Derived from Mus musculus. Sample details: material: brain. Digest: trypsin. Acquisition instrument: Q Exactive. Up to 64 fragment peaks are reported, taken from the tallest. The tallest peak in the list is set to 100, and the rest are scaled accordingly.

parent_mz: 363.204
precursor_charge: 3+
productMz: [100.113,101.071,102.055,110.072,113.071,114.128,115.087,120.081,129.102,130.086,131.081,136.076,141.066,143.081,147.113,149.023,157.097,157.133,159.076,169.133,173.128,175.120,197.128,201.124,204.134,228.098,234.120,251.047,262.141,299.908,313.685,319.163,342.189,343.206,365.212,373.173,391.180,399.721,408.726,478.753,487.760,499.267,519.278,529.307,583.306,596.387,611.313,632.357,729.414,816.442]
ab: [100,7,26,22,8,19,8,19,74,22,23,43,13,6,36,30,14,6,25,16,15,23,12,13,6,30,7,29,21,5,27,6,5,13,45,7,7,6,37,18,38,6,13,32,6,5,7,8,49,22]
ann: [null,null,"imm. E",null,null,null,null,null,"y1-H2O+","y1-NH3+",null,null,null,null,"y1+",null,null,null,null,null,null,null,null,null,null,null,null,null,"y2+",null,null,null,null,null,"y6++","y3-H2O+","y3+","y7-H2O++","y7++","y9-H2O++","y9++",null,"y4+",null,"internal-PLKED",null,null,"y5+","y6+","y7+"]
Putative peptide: IGTSPLKEDK
Estimated probability: 99%
Mods: none
Share of listed intensity explained: 42%
Bonds covered: 8 of 9
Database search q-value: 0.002
Source protein: Inositol 1,4,5-trisphosphate-gated calcium channel ITPR1 (Itpr1, P11881)
Position in protein: 418-427
Species: Mus musculus
Stretches of unproven order: G2-T3